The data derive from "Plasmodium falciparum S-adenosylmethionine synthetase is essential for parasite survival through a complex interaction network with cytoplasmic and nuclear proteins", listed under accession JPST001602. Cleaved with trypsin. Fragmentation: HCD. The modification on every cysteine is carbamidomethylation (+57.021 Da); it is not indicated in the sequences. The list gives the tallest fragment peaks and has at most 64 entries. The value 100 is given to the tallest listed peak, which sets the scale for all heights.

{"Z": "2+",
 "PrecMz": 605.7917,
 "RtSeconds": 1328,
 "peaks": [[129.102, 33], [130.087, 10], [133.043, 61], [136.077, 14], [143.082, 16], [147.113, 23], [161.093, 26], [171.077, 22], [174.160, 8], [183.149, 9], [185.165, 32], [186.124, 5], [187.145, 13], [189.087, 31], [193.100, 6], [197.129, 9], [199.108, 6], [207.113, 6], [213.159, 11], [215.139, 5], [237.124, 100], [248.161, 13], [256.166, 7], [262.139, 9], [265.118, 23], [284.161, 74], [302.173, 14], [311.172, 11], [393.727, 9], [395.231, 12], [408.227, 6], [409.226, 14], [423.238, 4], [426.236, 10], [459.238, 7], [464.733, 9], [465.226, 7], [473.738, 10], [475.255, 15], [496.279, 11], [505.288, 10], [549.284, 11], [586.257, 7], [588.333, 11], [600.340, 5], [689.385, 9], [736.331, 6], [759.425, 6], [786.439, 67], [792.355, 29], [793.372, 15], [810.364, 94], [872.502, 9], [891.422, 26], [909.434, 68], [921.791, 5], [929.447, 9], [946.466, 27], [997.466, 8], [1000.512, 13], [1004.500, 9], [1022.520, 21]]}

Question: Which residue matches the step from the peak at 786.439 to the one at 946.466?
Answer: Gap 160.027: cysteine (C) with carbamidomethylation, residue mass 160.031.

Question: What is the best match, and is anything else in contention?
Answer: TYCPTINVDK, 0.99

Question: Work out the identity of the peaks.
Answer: 129.102 is y1-H2O, 130.087 is y1-NH3, 133.043 is imm C(cam), 136.077 is imm Y, 147.113 is y1, 237.124 is a2, 262.139 is y2, 265.118 is b2, 393.727 is y7++, 426.236 is PTIN internal, 464.733 is y8-H2O++, 465.226 is y8-NH3++, 473.738 is y8++, 475.255 is y4, 588.333 is y5, 689.385 is y6, 736.331 is b6, 786.439 is y7, 929.447 is y8-NH3, 946.466 is y8